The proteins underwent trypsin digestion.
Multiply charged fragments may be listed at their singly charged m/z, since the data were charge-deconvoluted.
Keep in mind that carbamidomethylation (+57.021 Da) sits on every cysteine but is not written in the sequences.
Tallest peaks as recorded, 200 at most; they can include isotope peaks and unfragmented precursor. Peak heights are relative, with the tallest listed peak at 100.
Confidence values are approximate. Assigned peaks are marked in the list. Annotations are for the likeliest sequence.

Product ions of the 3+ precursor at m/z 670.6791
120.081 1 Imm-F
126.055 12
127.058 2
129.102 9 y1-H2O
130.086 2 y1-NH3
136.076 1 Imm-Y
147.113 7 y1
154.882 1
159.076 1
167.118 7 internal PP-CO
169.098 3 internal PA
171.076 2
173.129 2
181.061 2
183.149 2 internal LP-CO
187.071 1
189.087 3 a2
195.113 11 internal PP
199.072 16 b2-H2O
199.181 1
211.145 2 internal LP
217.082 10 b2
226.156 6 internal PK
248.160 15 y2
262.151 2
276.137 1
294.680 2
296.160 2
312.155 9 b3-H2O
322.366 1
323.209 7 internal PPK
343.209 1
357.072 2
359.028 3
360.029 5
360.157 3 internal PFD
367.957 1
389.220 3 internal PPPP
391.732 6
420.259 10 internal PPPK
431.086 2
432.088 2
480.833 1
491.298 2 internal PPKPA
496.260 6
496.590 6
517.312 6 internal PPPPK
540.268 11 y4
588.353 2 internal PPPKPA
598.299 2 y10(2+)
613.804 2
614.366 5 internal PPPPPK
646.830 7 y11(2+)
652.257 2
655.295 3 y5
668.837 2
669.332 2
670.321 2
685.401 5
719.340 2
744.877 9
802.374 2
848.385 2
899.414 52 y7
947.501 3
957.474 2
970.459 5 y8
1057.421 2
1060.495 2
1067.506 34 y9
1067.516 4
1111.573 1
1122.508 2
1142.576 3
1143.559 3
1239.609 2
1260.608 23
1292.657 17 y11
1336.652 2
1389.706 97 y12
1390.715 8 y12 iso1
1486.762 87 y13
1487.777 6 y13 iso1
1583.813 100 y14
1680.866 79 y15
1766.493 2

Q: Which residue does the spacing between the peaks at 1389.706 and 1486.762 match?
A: That is a gap of 97.056, so it matches proline (P) (residue mass 97.053).

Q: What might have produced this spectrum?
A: ESLPPPPPKPAPFDYETK - 99%

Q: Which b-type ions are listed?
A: b2.

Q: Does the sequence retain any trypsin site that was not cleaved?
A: No missed sites.

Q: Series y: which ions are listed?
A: y1, y2, y4, y5, y7, y8, y9, y10, y11, y12, y13, y14 and y15.